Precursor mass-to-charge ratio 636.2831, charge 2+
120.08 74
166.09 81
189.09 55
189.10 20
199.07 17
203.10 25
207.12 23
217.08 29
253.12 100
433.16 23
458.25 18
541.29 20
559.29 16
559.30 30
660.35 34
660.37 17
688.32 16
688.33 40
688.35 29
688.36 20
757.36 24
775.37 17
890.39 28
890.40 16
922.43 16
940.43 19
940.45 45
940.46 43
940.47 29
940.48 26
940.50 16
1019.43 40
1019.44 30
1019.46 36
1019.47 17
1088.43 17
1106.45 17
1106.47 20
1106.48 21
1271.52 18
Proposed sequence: SEDPRGFTESF
Match probability: 0.99
Not ruled out: none found
Mods: none
Chemical formula: C55H78N14O21
Intensity explained: 45%
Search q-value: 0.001
Protein: General transcription factor 3C polypeptide 1 (GTF3C1, Q12789)
Residues: 1953-1963
Neutral mass: 1270.552 Da
Marked peaks: F immonium at 120.08; y1 at 166.09; a2 at 189.09; b2-H2O at 199.07; b2 at 217.08; y2 at 253.12; internal PRGF at 458.25; internal PRGFT at 559.30; b8 at 890.40; y8-H2O at 922.43; y8 at 940.46; b9 at 1019.44; b10 at 1106.47

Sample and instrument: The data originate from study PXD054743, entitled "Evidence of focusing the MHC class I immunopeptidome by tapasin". The sample under study is from Homo sapiens. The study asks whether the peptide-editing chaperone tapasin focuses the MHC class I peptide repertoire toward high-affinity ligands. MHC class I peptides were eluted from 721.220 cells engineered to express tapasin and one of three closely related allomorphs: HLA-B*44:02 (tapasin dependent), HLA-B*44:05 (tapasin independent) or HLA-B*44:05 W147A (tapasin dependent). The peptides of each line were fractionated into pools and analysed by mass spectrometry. Conditions of this sample: strain: LCL 721.220; material: B-lymphoblast cell line; genotype: HLA-B*44:05 with tapasin; extract: MHC class I immunoaffinity purified peptides, acid eluted; fraction: 6. Take into account that no protease digestion was applied to these peptides. For these measurements the instrument was TripleTOF 5600.